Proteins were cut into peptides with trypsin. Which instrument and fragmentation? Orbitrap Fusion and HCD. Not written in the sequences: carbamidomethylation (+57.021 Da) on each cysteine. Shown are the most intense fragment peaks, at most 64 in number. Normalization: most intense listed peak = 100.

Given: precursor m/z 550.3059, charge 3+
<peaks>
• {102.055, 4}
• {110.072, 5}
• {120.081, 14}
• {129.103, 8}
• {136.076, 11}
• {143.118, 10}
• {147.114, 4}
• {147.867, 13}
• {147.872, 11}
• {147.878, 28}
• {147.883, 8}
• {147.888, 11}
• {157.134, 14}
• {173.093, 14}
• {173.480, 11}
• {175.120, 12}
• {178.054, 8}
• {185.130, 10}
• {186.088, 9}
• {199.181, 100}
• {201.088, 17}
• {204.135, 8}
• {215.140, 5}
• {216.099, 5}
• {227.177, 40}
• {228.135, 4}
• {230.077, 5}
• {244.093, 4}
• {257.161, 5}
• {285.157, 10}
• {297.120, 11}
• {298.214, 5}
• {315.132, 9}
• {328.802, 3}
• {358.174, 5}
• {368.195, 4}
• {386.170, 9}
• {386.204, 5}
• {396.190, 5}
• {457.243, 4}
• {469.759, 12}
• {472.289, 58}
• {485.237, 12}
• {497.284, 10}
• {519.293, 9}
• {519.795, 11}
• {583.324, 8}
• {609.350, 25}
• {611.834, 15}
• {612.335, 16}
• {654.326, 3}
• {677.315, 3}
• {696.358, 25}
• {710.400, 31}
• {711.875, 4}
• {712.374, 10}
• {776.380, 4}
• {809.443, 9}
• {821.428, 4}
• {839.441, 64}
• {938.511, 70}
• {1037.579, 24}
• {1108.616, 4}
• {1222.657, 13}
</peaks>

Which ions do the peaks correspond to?
175.120 y1 +R | 472.289 y4 +PLS | 609.350 y5 +H | 710.400 y6 +T | 839.441 y7 +E | 938.511 y8 +V | 469.759 y8(2+) | 1037.579 y9 +V | 519.293 y9(2+) | 1108.616 y10 +A | 583.324 y11(2+) +G | 1222.657 y12 +G | 611.834 y12(2+) | 711.875 y14(2+) +AE | 227.177 b2 +IL | 298.214 b3 +A | 612.335 b7 | 228.135 y4-17(2+) | 821.428 y7-18 | 199.181 a2 | 157.134 internal LA-28 | 173.093 internal AE-28 | 185.130 internal LA | 186.088 internal GGA | 201.088 internal AE | 244.093 internal EGG | 285.157 internal GGAV | 315.132 internal AEGG | 102.055 imm(E) | 110.072 imm(H) | 519.795 y9(2+) M+1

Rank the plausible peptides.
ILAEGGAVVETHPLSR
Confidence: confident, 99%
Runners-up: -

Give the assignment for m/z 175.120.
For m/z 175.120, the assignment is y1: the last residue (R), charge 1+.

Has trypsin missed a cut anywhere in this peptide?
No missed cleavages.

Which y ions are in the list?
y1, y4, y5, y6, y7, y8, y9, y10, y11, y12 and y14.